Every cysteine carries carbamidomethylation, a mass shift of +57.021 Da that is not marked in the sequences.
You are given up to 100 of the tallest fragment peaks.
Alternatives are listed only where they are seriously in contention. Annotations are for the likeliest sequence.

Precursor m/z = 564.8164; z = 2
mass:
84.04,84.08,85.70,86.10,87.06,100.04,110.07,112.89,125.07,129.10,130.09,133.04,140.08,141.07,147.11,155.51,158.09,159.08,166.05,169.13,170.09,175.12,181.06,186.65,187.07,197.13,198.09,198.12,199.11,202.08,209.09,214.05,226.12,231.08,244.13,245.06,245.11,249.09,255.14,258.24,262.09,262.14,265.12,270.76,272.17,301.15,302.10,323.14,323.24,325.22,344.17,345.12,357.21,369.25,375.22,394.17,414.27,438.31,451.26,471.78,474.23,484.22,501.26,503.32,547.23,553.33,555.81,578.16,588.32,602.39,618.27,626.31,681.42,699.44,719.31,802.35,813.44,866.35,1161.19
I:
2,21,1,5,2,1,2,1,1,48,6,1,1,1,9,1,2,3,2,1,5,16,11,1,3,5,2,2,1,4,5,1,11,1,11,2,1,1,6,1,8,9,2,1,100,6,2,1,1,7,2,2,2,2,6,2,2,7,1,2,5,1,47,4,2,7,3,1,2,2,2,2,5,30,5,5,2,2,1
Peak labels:
84.08 immonium K-NH3
86.10 immonium L/I
129.10 y1-H2O
130.09 y1-NH3
147.11 y1
159.08 a2
187.07 b2
244.13 y2-H2O
245.11 y2-NH3
262.14 y2
302.10 b3
325.22 KPV internal
357.21 y3-H2O
375.22 y3
414.27 y7++
438.31 PVKI internal
471.78 y8++
503.32 y4
553.33 PVKID internal
555.81 prec-H2O++
602.39 y5
626.31 b6
681.42 y6-H2O
699.44 y6
Assignment: ADDKPVKIDK - secure
Modifications: none
Theoretical neutral mass: 1127.6186 Da
Error: -0.3 ppm
Share of listed intensity explained: 40%
Cleavages seen: 8 of 9
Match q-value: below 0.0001
From protein: Signal peptidase complex subunit 2 (MEDL_27263, A0A8S3RX54)
Species: Mytilus edulis
Measured neutral mass: 1127.618 Da
Order not shown by the fragments: A1-D2

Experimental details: Sample from Mytilus edulis. Sample details: material: digestive gland mitochondria; extract: phosphoprotein enrichment; treatment: normoxic control. Proteins were digested with trypsin. Instrument used: Q Exactive.